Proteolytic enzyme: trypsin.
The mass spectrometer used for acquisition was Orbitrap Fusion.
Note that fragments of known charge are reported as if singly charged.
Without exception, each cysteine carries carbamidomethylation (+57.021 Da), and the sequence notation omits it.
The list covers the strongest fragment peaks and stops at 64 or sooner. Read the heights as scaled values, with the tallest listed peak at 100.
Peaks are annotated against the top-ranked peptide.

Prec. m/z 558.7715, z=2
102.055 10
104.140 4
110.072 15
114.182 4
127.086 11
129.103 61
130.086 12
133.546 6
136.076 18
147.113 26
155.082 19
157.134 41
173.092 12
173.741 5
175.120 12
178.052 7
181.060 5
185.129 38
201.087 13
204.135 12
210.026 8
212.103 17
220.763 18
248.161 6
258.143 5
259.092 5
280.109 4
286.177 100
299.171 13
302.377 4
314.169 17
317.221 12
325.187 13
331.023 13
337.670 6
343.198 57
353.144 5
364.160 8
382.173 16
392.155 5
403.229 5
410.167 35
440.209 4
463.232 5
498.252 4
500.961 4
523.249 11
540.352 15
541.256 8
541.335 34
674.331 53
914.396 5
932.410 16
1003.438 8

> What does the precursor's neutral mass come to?
Result 1115.528 Da; calc: (m/z − 1.00728) × 2.

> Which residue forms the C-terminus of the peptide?
It is lysine (K).

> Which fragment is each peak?
- 102.055: immonium E
- 129.103: y(1)-18
- 130.086: y(1)-17
- 147.113: y(1)
- 157.134: a(2)
- 185.129: b(2)
- 204.135: y(2)
- 286.177: a(3)
- 314.169: b(3)
- 337.670: y(6)^2
- 463.232: y(4)
- 674.331: y(6)
- 914.396: y(8)-18
- 932.410: y(8)
- 1003.438: y(9)

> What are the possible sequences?
LAEEPNMQGK, very high, 99%

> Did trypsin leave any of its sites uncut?
None.

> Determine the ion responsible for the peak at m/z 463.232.
That peak, m/z 463.232, is y(4): the last 4 residues (MQGK), charge 1+.

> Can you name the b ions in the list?
b2 and b3.